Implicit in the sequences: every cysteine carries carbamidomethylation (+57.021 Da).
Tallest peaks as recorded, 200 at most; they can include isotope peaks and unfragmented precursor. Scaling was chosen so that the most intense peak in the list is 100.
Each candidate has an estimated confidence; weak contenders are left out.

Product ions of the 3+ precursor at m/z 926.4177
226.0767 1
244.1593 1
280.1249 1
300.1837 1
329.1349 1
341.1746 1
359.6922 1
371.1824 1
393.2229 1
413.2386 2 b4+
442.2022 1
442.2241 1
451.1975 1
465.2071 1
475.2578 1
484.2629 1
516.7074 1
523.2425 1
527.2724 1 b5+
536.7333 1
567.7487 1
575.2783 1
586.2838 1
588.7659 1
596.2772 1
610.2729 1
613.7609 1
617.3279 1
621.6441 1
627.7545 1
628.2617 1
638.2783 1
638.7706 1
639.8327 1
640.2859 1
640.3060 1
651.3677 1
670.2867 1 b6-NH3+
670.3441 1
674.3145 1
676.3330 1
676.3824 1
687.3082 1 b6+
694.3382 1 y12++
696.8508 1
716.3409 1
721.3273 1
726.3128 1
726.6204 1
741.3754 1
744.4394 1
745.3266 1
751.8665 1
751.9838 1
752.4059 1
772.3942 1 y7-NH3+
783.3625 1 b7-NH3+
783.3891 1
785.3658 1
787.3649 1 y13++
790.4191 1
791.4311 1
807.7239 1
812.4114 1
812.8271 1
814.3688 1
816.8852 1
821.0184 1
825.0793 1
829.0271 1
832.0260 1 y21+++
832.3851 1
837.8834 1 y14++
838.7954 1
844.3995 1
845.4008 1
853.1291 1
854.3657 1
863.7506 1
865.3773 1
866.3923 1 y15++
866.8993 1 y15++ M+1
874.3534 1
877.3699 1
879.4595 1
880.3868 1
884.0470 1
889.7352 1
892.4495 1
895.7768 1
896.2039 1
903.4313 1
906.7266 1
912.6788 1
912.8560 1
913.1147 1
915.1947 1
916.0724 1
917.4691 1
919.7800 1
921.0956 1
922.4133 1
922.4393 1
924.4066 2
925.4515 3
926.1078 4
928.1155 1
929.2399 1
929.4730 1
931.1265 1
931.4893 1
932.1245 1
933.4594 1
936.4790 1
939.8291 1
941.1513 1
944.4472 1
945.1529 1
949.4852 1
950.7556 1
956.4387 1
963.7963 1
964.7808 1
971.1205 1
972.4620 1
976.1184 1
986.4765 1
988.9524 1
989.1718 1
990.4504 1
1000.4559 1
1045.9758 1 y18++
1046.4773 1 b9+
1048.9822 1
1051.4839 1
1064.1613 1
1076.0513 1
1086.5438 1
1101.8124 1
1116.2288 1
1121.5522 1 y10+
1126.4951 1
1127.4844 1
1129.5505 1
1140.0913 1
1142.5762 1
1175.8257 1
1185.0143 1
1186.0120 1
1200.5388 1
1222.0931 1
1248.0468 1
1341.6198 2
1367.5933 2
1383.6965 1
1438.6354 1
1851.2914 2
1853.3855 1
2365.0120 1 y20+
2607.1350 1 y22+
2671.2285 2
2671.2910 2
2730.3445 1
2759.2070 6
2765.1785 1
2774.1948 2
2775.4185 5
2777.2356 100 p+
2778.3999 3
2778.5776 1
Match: LGIENCLMDGTWEHATCNIGFNPK - 0.60
Measured neutral mass: 2776.231 Da

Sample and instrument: Digestion of the proteins employed trypsin.